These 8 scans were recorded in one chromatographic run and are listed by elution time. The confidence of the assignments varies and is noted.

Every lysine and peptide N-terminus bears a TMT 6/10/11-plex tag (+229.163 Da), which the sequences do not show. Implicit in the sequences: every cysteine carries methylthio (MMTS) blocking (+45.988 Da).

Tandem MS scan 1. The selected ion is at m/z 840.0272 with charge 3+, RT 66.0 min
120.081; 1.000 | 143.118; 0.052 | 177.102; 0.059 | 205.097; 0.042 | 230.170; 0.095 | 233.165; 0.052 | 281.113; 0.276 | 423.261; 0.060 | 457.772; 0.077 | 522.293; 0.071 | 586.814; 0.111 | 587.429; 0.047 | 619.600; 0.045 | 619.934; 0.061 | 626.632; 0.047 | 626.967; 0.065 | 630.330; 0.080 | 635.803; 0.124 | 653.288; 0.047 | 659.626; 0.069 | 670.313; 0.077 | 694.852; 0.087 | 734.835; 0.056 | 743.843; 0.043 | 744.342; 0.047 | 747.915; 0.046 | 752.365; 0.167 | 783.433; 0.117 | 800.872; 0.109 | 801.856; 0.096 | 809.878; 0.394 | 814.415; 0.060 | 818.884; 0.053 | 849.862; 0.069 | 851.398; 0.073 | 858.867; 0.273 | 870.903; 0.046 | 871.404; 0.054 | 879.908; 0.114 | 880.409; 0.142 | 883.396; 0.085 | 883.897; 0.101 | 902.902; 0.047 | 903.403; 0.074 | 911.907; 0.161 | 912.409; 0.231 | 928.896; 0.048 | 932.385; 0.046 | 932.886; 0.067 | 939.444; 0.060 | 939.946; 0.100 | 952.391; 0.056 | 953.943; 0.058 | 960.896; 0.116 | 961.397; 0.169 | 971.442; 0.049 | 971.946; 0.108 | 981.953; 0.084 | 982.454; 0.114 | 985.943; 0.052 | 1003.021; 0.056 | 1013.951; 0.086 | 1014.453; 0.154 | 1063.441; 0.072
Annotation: 281.113 is y2; 587.429 is b1; 423.261 is b3^2+; 635.803 is b6^2+; 743.843 is b8^2+; 858.867 is b10^2+; 932.385 is b11^2+; 960.896 is b12^2+; 457.772 is b4-H3PO4^2+; 522.293 is b5-H3PO4^2+; 586.814 is b6-H3PO4^2+; 630.330 is b7-H3PO4^2+; 670.313 is b7-H2O^2+; 694.852 is b8-H3PO4^2+; 734.835 is b8-H2O^2+; 752.365 is b9-H3PO4^2+; 809.878 is b10-H3PO4^2+; 849.862 is b10-H2O^2+; 883.396 is b11-H3PO4^2+; 911.907 is b12-H3PO4^2+; 952.391 is b12-NH3^2+; 1013.951 is b14-H3PO4^2+; 177.102 is internal-GF-CO; 205.097 is internal-GF; 120.081 is immonium F; 230.170 is whole tag; 744.342 is b8^2+ isotope; 883.897 is b11-H3PO4^2+ isotope; 912.409 is b12-H3PO4^2+ isotope; 932.886 is b11^2+ isotope; 961.397 is b12^2+ isotope; 1014.453 is b14-H3PO4^2+ isotope
Assignment: KEES[Phospho]EESEDDM[Oxidation]GFGLFD
Assignment confidence: 99%
Molecular formula: C98[13C]8H159N20[15N]2O44PS
Source protein: Large ribosomal subunit protein P1 (Rplp1, P47955)
Location: 98-114
Species: Mus musculus

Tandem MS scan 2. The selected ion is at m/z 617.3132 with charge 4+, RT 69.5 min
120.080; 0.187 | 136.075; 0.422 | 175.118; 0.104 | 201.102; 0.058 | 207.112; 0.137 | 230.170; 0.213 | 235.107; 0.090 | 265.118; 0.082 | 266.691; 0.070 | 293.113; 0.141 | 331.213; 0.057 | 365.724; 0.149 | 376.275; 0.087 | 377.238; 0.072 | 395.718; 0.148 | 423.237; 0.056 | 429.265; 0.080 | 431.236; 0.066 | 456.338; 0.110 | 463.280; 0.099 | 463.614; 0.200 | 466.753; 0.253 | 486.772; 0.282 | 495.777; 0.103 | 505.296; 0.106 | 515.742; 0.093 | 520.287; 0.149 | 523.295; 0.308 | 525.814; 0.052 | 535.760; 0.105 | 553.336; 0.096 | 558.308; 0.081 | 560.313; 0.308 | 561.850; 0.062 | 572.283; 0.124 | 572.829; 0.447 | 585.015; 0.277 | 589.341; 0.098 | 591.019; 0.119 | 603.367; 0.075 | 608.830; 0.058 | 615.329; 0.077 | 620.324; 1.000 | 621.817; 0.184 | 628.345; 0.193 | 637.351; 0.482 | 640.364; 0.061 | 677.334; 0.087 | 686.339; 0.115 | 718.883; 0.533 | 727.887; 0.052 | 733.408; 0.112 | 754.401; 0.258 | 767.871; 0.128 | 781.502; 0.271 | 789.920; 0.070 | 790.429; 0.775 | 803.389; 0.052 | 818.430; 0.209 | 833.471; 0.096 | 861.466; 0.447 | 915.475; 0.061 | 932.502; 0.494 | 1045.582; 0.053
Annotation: 175.118 is y1; 266.691 is y2^2+; 331.213 is y3^2+; 515.742 is y6^2+; 572.283 is y7^2+; 621.817 is y8^2+; 686.339 is y9^2+; 767.871 is y10^2+; 803.389 is y11^2+; 377.238 is b1; 505.296 is b2; 620.324 is b3; 733.408 is b4; 790.429 is b5; 861.466 is b6; 932.502 is b7; 365.724 is y4-H3PO4^2+; 423.237 is y5-H3PO4^2+; 466.753 is y6-H3PO4^2+; 1045.582 is y7-H3PO4; 523.295 is y7-H3PO4^2+; 572.829 is y8-H3PO4^2+; 637.351 is y9-H3PO4^2+; 677.334 is y9-H2O^2+; 718.883 is y10-H3PO4^2+; 754.401 is y11-H3PO4^2+; 789.920 is y12-H3PO4^2+; 818.430 is y13-H3PO4^2+; 915.475 is b7-NH3; 833.471 is a6; 207.112 is internal-AY-CO; 235.107 is internal-AY; 265.118 is internal-YE-CO; 293.113 is internal-YE; 120.080 is immonium F; 136.075 is immonium Y; 230.170 is whole tag
Assignment: FQDLGAAYEVLSDS[Phospho]EKR
Assignment confidence: 98%
Molecular formula: C100[13C]8H171N24[15N]2O37P
Source protein: DnaJ homolog subfamily B member 11 (Dnajb11, Q99KV1)
Location: 67-83
Species: Mus musculus

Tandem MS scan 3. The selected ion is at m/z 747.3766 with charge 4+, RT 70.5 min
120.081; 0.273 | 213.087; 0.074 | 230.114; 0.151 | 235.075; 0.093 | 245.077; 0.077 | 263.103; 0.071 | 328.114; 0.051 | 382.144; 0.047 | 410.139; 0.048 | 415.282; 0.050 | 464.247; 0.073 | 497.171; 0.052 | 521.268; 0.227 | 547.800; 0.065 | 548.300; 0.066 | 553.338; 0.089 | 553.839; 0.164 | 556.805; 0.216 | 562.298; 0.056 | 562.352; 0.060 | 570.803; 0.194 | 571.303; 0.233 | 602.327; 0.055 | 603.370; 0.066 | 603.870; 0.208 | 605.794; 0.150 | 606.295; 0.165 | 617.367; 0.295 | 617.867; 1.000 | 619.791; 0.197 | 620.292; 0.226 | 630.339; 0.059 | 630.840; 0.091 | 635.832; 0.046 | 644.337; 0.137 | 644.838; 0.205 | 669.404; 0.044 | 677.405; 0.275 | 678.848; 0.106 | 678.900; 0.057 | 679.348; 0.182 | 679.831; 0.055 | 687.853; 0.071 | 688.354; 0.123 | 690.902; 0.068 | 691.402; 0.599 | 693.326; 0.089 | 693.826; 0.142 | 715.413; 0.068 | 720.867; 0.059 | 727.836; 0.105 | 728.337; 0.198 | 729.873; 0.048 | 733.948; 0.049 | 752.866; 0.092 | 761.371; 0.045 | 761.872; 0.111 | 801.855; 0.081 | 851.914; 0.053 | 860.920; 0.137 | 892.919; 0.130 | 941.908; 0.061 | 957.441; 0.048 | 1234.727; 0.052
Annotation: 602.327 is y5; 715.413 is y6; 415.282 is b3^2+
Assignment: KLETDIS[Phospho]QIQGEM[Oxidation]EDIVQEAR
Assignment confidence: 40%
Could also be: KLET[Phospho]DISQIQGEM[Oxidation]EDIVQEAR 20%
These differ only in where the modification sits.

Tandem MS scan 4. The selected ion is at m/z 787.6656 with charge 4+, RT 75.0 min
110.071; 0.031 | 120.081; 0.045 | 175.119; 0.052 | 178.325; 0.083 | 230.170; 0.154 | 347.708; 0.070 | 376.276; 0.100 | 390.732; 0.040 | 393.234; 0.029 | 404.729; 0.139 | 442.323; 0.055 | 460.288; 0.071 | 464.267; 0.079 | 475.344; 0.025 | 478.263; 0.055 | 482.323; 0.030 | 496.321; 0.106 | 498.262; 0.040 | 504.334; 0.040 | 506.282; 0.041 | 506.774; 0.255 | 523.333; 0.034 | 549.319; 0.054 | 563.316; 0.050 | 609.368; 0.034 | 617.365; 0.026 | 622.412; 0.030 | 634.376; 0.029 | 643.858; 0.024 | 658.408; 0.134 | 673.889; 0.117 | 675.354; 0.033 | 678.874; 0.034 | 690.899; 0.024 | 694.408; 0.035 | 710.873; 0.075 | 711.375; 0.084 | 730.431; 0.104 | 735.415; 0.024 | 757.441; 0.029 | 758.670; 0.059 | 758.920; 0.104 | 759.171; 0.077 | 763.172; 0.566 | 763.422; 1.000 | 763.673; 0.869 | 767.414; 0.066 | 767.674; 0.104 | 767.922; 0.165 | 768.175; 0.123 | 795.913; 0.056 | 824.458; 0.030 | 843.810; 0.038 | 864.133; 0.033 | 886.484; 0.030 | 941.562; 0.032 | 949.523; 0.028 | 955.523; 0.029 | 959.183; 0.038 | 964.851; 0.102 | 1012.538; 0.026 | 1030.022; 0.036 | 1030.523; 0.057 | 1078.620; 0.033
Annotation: 175.119 is y1; 460.288 is y4; 523.333 is y7^2+; 393.234 is b1; 464.267 is b2; 634.376 is b4; 496.321 is b5^2+; 609.368 is b7^2+; 673.889 is b8^2+; 730.431 is b9^2+; 795.913 is y12-H3PO4^2+; 1030.022 is y16-H3PO4^2+; 763.172 is precursor-H3PO4^4+; 230.170 is whole tag; 763.422 is precursor-H3PO4^4+ isotope; 763.673 is precursor-H3PO4^4+ 2nd isotope; 1030.523 is y16-H3PO4^2+ isotope
Assignment: YAGLKPEELPTCES[Phospho]LKDTIAR
Assignment confidence: 65%
Could also be: YAGLKPEELPT[Phospho]CESLKDTIAR 25%; YAGLKPEELPTCESLKDT[Phospho]IAR 10%
These differ only in where the modification sits.
Source protein: Phosphoglycerate mutase 2 (Pgam2, O70250)
Location: 142-162
Species: Mus musculus

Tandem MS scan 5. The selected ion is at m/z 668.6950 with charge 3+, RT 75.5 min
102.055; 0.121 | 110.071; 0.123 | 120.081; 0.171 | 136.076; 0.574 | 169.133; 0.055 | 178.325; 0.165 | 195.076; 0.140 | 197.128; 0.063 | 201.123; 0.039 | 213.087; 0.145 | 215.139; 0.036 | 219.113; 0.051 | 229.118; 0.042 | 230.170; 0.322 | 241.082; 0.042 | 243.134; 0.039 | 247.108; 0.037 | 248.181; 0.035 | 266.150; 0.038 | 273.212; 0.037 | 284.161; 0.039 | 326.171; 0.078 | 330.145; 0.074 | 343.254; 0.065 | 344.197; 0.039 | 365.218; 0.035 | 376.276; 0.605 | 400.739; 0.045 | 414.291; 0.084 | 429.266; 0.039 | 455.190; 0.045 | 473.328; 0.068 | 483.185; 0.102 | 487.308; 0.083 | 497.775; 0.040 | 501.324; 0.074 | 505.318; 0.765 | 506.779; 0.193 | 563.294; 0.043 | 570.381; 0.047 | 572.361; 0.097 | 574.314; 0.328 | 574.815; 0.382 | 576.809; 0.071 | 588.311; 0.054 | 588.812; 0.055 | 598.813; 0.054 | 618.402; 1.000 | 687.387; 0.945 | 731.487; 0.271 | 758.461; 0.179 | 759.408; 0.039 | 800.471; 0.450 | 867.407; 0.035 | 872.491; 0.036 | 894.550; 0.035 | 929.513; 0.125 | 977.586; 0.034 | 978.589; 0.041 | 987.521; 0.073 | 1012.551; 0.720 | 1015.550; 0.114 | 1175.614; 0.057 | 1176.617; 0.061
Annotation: 376.276 is y1; 505.318 is y2; 618.402 is y3; 731.487 is y4; 894.550 is y5; 343.254 is b1; 414.291 is b2; 501.324 is b3; 572.361 is b4; 687.387 is b5; 800.471 is b6; 929.513 is b7; 487.308 is y2-H2O; 977.586 is y6-H3PO4; 1012.551 is b8-H3PO4; 1175.614 is b9-H3PO4; 473.328 is a3; 201.123 is internal-DI-CO; 215.139 is internal-IE-CO; 229.118 is internal-DI; 243.134 is internal-IE; 102.055 is immonium E; 136.076 is immonium Y; 230.170 is whole tag; 978.589 is y6-H3PO4 isotope; 1176.617 is b9-H3PO4 isotope
Assignment: LASADIET[Phospho]YLLEK
Assignment confidence: 99%
Molecular formula: C82[13C]8H149N16[15N]2O30P

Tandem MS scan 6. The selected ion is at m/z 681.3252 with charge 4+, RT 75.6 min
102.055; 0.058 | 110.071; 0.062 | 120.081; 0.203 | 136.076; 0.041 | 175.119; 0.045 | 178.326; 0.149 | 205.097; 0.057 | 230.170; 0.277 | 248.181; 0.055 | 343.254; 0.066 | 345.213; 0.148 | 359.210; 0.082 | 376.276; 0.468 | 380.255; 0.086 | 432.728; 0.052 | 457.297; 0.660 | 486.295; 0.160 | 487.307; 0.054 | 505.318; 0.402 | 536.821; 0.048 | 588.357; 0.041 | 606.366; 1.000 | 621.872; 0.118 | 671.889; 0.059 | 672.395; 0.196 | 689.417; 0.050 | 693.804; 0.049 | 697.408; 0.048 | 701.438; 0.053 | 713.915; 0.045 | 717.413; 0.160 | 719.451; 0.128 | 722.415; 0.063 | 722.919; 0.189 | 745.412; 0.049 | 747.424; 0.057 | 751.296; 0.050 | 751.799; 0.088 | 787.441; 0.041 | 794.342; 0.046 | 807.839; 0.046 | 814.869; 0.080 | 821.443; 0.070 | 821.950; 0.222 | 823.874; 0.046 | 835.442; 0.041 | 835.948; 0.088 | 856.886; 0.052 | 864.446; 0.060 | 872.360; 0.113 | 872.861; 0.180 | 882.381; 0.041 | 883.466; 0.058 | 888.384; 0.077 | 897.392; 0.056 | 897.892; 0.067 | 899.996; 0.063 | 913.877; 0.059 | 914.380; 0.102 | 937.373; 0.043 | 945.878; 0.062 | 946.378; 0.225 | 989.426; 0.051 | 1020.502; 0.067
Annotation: 376.276 is y1; 505.318 is y2; 606.366 is y3; 719.451 is y4; 343.254 is b1; 457.297 is b2; 717.413 is b4; 864.446 is b5; 751.296 is b10^2+; 807.839 is b11^2+; 872.360 is b12^2+; 945.878 is b13^2+; 487.307 is y2-H2O; 588.357 is y3-H2O; 701.438 is y4-H2O; 1020.502 is b7-H3PO4; 937.373 is b13-NH3^2+; 689.417 is a4; 102.055 is immonium E; 110.071 is immonium H; 136.076 is immonium Y; 230.170 is whole tag; 751.799 is b10^2+ isotope; 872.861 is b12^2+ isotope
Assignment: INPYM[Oxidation]SS[Phospho]PCHIEM[Oxidation]ILTEK
Assignment confidence: 85%
Could also be: INPYM[Oxidation]S[Phospho]SPCHIEM[Oxidation]ILTEK 15%
These differ only in where the modification sits.
Molecular formula: C109[13C]8H191N24[15N]2O37PS4

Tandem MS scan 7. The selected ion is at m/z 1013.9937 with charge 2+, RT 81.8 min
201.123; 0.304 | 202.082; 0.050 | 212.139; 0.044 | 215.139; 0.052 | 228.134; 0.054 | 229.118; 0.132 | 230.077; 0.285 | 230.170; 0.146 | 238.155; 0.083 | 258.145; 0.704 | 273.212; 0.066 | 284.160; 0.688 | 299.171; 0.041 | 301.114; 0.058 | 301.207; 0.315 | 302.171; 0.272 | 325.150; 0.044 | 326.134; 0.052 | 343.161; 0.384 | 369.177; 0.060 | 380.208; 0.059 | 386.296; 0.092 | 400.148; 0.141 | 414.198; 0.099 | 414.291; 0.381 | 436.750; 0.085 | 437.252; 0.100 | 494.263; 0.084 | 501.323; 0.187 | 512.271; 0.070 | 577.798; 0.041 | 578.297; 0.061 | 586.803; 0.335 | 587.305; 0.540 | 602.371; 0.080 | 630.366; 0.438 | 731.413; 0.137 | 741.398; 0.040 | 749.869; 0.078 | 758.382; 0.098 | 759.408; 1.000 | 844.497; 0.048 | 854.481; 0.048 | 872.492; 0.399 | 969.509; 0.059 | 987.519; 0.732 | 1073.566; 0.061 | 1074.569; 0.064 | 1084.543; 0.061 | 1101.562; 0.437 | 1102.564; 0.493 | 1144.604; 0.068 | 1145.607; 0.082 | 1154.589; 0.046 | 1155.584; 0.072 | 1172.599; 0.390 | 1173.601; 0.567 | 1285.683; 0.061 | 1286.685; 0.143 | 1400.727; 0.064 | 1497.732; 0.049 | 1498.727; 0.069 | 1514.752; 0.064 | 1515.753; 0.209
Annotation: 400.148 is y3; 301.207 is b1; 414.291 is b2; 501.323 is b3; 630.366 is b4; 759.408 is b5; 872.492 is b6; 987.519 is b7; 1101.562 is b8; 1172.599 is b9; 1285.683 is b10; 1514.752 is b12; 201.123 is y2-H3PO4; 302.171 is y3-H3PO4; 741.398 is b5-H2O; 854.481 is b6-H2O; 969.509 is b7-H2O; 1084.543 is b8-NH3; 1154.589 is b9-H2O; 1497.732 is b12-NH3; 273.212 is a1; 386.296 is a2; 602.371 is a4; 731.413 is a5; 844.497 is a6; 1073.566 is a8; 1144.604 is a9; 202.082 is internal-DN-CO; 215.139 is internal-IT; 228.134 is internal-LN; 229.118 is internal-LD; 230.077 is internal-DN; 299.171 is internal-NAL; 301.114 is internal-DNA; 343.161 is internal-LDN; 414.198 is internal-LDNA; 230.170 is whole tag; 1074.569 is a8 isotope; 1102.564 is b8 isotope; 1145.607 is a9 isotope; 1173.601 is b9 isotope; 1498.727 is b12-NH3 isotope
Assignment: AISEELDNALNDITS[Phospho]L
Assignment confidence: 60%
Could also be: AISEELDNALNDIT[Phospho]SL 40%
These differ only in where the modification sits.
Source protein: Tropomyosin beta chain (Tpm2, P58774)
Location: 269-284
Species: Mus musculus

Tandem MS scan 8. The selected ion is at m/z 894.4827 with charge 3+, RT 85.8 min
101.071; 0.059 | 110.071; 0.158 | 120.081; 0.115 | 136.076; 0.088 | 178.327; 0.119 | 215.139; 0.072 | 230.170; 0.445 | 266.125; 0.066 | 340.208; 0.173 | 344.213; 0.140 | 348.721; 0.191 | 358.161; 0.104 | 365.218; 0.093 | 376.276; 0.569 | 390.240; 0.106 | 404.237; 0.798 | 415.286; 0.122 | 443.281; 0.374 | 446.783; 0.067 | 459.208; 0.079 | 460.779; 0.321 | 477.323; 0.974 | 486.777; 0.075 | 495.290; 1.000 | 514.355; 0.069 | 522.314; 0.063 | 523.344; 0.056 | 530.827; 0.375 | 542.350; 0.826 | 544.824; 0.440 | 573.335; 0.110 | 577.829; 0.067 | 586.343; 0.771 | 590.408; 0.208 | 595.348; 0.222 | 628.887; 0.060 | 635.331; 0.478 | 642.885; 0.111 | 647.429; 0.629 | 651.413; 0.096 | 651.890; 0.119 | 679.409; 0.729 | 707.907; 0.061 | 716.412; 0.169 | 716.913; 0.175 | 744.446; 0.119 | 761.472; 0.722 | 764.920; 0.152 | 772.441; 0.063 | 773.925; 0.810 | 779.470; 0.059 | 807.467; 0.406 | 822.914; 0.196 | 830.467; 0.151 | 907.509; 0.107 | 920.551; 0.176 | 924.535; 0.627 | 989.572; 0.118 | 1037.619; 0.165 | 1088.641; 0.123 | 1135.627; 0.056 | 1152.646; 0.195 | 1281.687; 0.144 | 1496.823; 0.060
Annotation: 376.276 is y1; 477.323 is y2; 590.408 is y3; 647.429 is y4; 761.472 is y5; 924.535 is y6; 1037.619 is y7; 1152.646 is y8; 1281.687 is y9; 344.213 is b1; 443.281 is b2; 542.350 is b3; 679.409 is b4; 340.208 is b4^2+; 807.467 is b5; 404.237 is b5^2+; 920.551 is b6; 460.779 is b6^2+; 822.914 is b12^2+; 744.446 is y5-NH3; 907.509 is y6-NH3; 1135.627 is y8-NH3; 989.572 is b7-H3PO4; 495.290 is b7-H3PO4^2+; 1088.641 is b8-H3PO4; 544.824 is b8-H3PO4^2+; 595.348 is b9-H3PO4^2+; 635.331 is b9-H2O^2+; 651.890 is b10-H3PO4^2+; 716.412 is b11-H3PO4^2+; 773.925 is b12-H3PO4^2+; 830.467 is b13-H3PO4^2+; 415.286 is a2; 514.355 is a3; 651.413 is a4; 779.470 is a5; 215.139 is internal-TL; 266.125 is internal-HQ; 358.161 is internal-LED; 459.208 is internal-TLED; 101.071 is immonium Q; 110.071 is immonium H; 136.076 is immonium Y; 230.170 is whole tag; 716.913 is b11-H3PO4^2+ isotope
Assignment: NVVHQLS[Phospho]VTLEDLYNGITK
Assignment confidence: 99%
Molecular formula: C111[13C]8H196N27[15N]2O38P
Source protein: DnaJ homolog subfamily A member 4 (Dnaja4, Q9JMC3)
Location: 107-125
Species: Mus musculus

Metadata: The sample analysed here came from Mus musculus. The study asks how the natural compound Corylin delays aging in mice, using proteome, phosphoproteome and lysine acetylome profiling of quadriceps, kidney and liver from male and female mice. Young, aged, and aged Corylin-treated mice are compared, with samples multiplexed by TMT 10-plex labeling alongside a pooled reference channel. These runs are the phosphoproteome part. Recorded for this sample: strain: C57BL/6J; material: quadriceps muscle; extract: TiO2 phosphopeptide enrichment (acetyl-lysine flow-through); sex: male; mixed groups: young, aged, aged + Corylin, pooled reference. The digest was prepared with trypsin. Data acquired on Orbitrap Fusion Lumos.